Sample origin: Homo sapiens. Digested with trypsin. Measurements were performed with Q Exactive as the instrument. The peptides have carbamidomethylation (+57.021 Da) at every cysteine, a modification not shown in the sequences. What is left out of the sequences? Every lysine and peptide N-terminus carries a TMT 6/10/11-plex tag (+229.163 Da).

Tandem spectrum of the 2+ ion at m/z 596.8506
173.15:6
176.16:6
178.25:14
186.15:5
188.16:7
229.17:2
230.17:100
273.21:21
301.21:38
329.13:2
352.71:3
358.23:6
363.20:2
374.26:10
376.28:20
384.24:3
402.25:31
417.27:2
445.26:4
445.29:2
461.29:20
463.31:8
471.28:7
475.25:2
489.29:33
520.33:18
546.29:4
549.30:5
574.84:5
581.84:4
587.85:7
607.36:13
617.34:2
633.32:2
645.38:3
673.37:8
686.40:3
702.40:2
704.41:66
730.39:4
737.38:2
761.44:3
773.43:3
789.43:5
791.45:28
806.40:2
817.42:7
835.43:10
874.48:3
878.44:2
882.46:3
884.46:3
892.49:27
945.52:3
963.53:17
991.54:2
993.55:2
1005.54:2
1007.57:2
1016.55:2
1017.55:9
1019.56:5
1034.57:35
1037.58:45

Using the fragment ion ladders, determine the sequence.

Precursor: m/z 596.8506; charge: 2+; neutral mass: 1191.687 Da.

y series, C-terminal end first, starting from the mass of water plus a proton (19.018):
y1 376.28: +357.26 = K(+229.16)
y2 463.31: +87.03 = S
y3 520.33: +57.02 = G
y4 607.36: +87.03 = S
y5 704.41: +97.05 = P
y6 791.45: +87.04 = S
y7 892.49: +101.04 = T
Beyond the last y ion, up to the whole peptide (MH+): 300.20 = A with the terminal +229.16

b ions read from the N-terminal end; the starting point is a proton (1.007):
b1 301.21: +300.20 = A with the terminal +229.16
b2 402.25: +101.04 = T
b3 489.29: +87.04 = S
b5 673.37: +184.08 = a mass that would fit P + S
b6 730.39: +57.02 = G
b7 817.42: +87.03 = S
MH+ less water exceeds the last b ion by 357.26, corresponding to K(+229.16)

Assigned peptide ATSPSGSK, theoretical mass 1191.686 Da.

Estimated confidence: 99%
Interpreted peaks:
m/z 230.17: intact tag
m/z 704.41: y5
m/z 301.21: b1
m/z 489.29: b3
m/z 402.25: b2
m/z 791.45: y6
m/z 892.49: y7
m/z 273.21: a1
m/z 376.28: y1
m/z 461.29: a3
m/z 520.33: y3
m/z 607.36: y4
m/z 374.26: a2
m/z 673.37: b5
m/z 463.31: y2
m/z 587.85: precursor-18^2
m/z 471.28: b3-18
m/z 817.42: b7
m/z 789.43: a7
m/z 730.39: b6
m/z 686.40: y5-18
m/z 352.71: y5^2
m/z 645.38: a5
m/z 874.48: y7-18
m/z 773.43: y6-18
m/z 384.24: b2-18
m/z 445.29: y2-18
m/z 702.40: a6